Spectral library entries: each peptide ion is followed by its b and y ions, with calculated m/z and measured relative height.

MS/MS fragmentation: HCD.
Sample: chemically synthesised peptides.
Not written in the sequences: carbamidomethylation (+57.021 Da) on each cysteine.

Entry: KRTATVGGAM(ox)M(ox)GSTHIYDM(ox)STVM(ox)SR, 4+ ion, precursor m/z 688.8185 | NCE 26
175.119 30 y1
386.227 21 b8++
409.186 25 y3
421.746 43 b9++
495.263 69 b10++
506.910 27 b15+++
508.255 31 y4
544.605 34 b16+++
568.781 35 b11++
609.302 35 y5
637.301 100 b18+++
686.305 71 y11++
686.313 71 b19+++
696.334 54 y6
714.426 34 b7
759.861 73 b15++
771.447 34 b8
808.856 71 y14++
816.403 40 b16++
842.484 42 b9
882.373 42 y15++
955.891 37 y16++
958.397 36 y8
1048.431 30 y19++
1121.460 48 y9

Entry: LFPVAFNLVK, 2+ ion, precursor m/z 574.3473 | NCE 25
147.113 1 y1
246.181 1 y2
261.160 8 b2
358.213 1 b3
359.265 1 y3
395.745 1 y7++
444.271 100 y8++
457.281 1 b4
473.308 1 y4
517.805 3 y9++
528.318 1 b5
620.377 1 y5
675.386 1 b6
691.414 8 y6
790.482 2 y7
887.535 19 y8
902.513 1 b8
1001.582 1 b9
1034.603 1 y9

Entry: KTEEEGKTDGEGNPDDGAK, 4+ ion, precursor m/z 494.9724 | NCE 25
147.113 1 y1
230.150 2 b2
275.171 5 y3
301.643 100 y6++
309.142 3 b5++
358.664 5 y7++
359.193 2 b3
390.198 9 y4
402.182 1 b11+++
421.190 1 b12+++
452.225 2 b8++
454.204 1 y14+++
488.235 8 b4
505.225 13 y5
509.738 5 b9++
538.249 18 b10++
602.278 93 y6
602.770 23 b11++
617.278 9 b5
631.281 37 b12++
674.299 3 b6
680.802 10 y14++
688.302 26 b13++
716.321 2 y7
773.342 2 y8

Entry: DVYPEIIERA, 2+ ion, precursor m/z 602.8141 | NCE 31
215.103 20 b2
246.156 3 y2
375.199 4 y3
378.166 3 b3
414.235 60 y7++
488.283 14 y4
495.766 15 y8++
601.367 25 y5
604.261 1 b5
730.409 20 y6
827.462 100 y7
990.525 15 y8

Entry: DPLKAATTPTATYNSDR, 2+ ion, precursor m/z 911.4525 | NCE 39
175.119 88 y1
213.087 86 b2
290.146 11 y2
326.171 44 b3
377.178 9 y3
454.266 8 b4
491.221 8 y4
525.303 23 b5
596.340 8 b6
654.284 12 y5
755.332 9 y6
826.369 12 y7
927.417 7 y8
1024.469 100 y9
1125.517 31 y10
1226.565 53 y11
1297.602 63 y12
1368.639 85 y13
1496.734 19 y14

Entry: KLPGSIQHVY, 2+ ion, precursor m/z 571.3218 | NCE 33
182.081 35 y1
242.186 22 b2
281.150 7 y2
418.208 22 y3
431.251 15 b8++
450.732 53 y8++
480.785 2 b9++
546.267 7 y4
659.351 3 y5
724.435 15 b7
803.405 16 y7
861.494 8 b8
900.457 100 y8
1013.541 6 y9

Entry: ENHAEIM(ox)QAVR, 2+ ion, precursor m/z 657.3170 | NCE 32
175.119 40 y1
244.093 5 b2
274.187 10 y2
345.224 13 y3
381.152 76 b3
452.189 33 b4
473.283 18 y4
485.208 2 b8++
535.774 99 y9++
581.231 21 b5
592.796 15 y10++
620.318 31 y5
694.315 7 b6
733.403 39 y6
841.351 5 b7
862.445 80 y7
933.482 100 y8
969.409 2 b8
1040.447 3 b9
1070.541 12 y9

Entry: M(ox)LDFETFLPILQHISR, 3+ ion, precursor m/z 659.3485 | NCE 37
175.119 8 y1
256.651 5 y4++
261.127 30 b2
262.151 10 y2
320.680 1 y5++
375.235 11 y3
376.154 25 b3
377.222 6 y6++
433.764 3 y7++
482.290 33 y8++
512.294 25 y4
523.222 6 b4
538.832 4 y9++
640.353 22 y5
652.265 3 b5
662.890 1 y11++
753.312 3 b6
753.437 34 y6
866.521 11 y7
900.381 2 b7
963.573 100 y8
1013.465 1 b8
1076.657 10 y9
1223.726 4 y10
1324.774 3 y11
1453.816 1 y12

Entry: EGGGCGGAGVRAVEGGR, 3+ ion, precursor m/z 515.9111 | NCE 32
175.119 2 y1
187.071 2 b2
244.093 1 b3
289.162 4 y3
372.709 3 y7++
418.204 3 y4
422.243 1 y8++
450.754 11 y9++
486.273 8 y10++
514.783 25 y11++
517.273 1 y5
543.294 100 y12++
588.310 2 y6
623.309 21 y13++
651.820 9 y14++
680.331 13 y15++
708.842 8 y16++

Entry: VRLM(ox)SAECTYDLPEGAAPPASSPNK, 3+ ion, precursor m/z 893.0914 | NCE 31
147.113 6 y1
358.208 10 y3
399.211 15 y8++
445.241 7 y4
516.296 4 b4
603.310 4 y6
611.807 23 y13++
671.792 6 b11++
674.365 4 b6
700.362 14 y7
797.415 100 y8
803.408 18 b7
868.452 22 y9
939.489 6 y10
963.439 7 b8
996.511 22 y11
1064.486 5 b9
1125.553 8 y12
1222.606 42 y13
1342.577 30 b11
1455.661 24 b12
1880.852 4 b17

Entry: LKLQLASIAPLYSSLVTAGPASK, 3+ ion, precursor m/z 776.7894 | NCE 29
147.113 4 y1
234.145 10 y2
242.186 4 b2
402.235 26 y4
434.287 2 b8++
459.256 63 y5
469.805 7 b9++
483.329 5 b4
518.332 12 b10++
530.293 38 y6
574.874 4 b11++
596.413 6 b5
631.341 84 y7
656.405 9 b12++
667.450 11 b6
695.882 16 y14++
699.921 4 b13++
730.409 100 y8
731.401 36 y15++
743.437 3 b14++
754.482 11 b7
843.493 26 y9
867.566 16 b8
930.525 30 y10
938.603 54 b9
1017.557 47 y11
1035.656 4 b10
1148.740 26 b11
1180.621 27 y12
1293.705 4 y13
1311.803 5 b12
1390.758 10 y14